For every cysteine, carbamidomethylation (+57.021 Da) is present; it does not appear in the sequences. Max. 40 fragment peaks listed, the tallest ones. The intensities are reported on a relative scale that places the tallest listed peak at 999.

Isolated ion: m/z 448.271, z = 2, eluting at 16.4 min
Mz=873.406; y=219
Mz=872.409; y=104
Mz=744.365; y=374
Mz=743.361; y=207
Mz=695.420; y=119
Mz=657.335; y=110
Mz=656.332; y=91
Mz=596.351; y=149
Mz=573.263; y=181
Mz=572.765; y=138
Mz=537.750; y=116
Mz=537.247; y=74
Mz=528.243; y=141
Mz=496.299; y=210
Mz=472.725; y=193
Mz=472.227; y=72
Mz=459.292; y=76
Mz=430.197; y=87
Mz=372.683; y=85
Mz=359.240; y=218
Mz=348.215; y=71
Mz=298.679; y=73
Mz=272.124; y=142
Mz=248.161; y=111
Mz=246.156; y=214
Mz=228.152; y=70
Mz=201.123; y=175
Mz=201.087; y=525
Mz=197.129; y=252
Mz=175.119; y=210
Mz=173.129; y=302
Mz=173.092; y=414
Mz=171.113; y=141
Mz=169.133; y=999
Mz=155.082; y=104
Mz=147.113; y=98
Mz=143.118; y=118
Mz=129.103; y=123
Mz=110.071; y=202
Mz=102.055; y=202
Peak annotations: 147.113 -> y1 +K; 459.292 -> y4 +LAQ; 596.351 -> y5 +H; 298.679 -> y5^2; 695.420 -> y6 +V; 348.215 -> y6^2; 201.123 -> b2 +SL; 129.103 -> y1-H2O; 173.129 -> a2; 110.071 -> H immonium
Interpretation: SLVHLAQK
Match probability: 0.99
Calculated mass: 894.5287 Da | Species: Equus caballus | Precursor neutral mass: 894.527 Da | Stretches of unproven order: S1-L2, L5-Q7

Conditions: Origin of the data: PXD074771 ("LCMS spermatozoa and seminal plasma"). This one is from Equus caballus. Experimental condition: material: spermatozoa (semen pellet). Enzymatic digestion was performed using trypsin. The fragmentation method was HCD, and the measurements were made on Q Exactive HF.